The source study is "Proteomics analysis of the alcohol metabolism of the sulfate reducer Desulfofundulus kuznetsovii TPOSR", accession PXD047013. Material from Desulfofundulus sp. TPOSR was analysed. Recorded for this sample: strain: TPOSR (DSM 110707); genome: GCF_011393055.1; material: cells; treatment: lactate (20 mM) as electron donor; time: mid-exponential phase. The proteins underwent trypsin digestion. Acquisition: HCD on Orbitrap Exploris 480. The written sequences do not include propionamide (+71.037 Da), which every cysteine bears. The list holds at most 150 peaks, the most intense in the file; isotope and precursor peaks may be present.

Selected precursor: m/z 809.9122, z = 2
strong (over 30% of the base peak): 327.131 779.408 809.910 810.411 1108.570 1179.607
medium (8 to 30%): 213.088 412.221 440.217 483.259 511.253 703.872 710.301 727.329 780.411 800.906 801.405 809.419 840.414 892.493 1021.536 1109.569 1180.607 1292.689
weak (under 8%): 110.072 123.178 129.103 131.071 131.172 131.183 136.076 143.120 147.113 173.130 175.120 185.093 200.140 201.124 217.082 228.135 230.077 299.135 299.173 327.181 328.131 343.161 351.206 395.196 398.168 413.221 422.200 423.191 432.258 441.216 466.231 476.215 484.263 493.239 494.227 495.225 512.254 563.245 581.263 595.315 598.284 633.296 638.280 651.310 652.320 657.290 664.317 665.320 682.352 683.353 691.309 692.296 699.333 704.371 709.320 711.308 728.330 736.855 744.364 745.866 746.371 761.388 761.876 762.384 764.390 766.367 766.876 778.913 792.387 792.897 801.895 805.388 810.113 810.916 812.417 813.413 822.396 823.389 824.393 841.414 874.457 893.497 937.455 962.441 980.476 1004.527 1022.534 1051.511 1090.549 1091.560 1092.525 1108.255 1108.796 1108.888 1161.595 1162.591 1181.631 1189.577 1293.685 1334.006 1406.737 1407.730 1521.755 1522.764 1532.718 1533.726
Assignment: PDNLASEIPSYREK, probability 99%
Chemical formula: C70H111N19O25 | Mass error: +6.2 ppm | Explained intensity: 88% | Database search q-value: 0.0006 | Protein match: Elongation factor G (SAMN02745219_00901, A0A1M6DGA6) | Position in protein: 196-209 | Measured neutral mass: 1617.810 Da | Termini: one end was not made by the enzyme
Peaks accounted for: 129.10 is y1-H2O | 136.08 is Y immonium | 147.11 is y1 | 185.09 is a2 | 200.14 is internal NL-CO | 213.09 is b2 | 217.08 is internal SE | 228.14 is internal NL | 230.08 is internal DN | 299.14 is a3 | 299.17 is internal NLA | 327.13 is b3 | 328.13 is b3+i | 343.16 is internal DNL | 412.22 is a4 | 413.22 is a4+i | 422.20 is b4-H2O | 423.19 is b4-NH3 | 432.26 is y3 | 440.22 is b4 | 441.22 is b4+i | 483.26 is a5 | 484.26 is a5+i | 493.24 is b5-H2O | 494.23 is b5-NH3 | 495.23 is b5-NH3+i | 511.25 is b5 | 512.25 is b5+i | 581.26 is b6-NH3 | 598.28 is b6 | 682.35 is y5 | 683.35 is y5+i | 699.33 is a7 | 703.87 is y12²⁺ | 704.37 is y12²⁺+i | 709.32 is b7-H2O | 710.30 is b7-NH3 | 711.31 is b7-NH3+i | 727.33 is b7 | 728.33 is b7+i | 736.86 is b13²⁺ | 761.39 is y13²⁺ | 779.41 is y6 | 780.41 is y6+i | 800.91 is prec-H2O²⁺ | 801.41 is prec-NH3²⁺ | 809.91 is prec²⁺ | 810.41 is prec²⁺+i | 810.92 is prec²⁺+2i | 812.42 is a8 | 813.41 is a8+i | 822.40 is b8-H2O | 823.39 is b8-NH3 | 824.39 is b8-NH3+i | 840.41 is b8 | 841.41 is b8+i | 892.49 is y7 | 893.50 is y7+i | 1021.54 is y8 | 1022.53 is y8+i | 1090.55 is y9-H2O | 1108.57 is y9 | 1109.57 is y9+i | 1161.60 is y10-H2O | 1162.59 is y10-H2O+i | 1179.61 is y10 | 1180.61 is y10+i | 1292.69 is y11 | 1293.69 is y11+i | 1406.74 is y12 | 1407.73 is y12+i | 1521.76 is y13 | 1522.76 is y13+i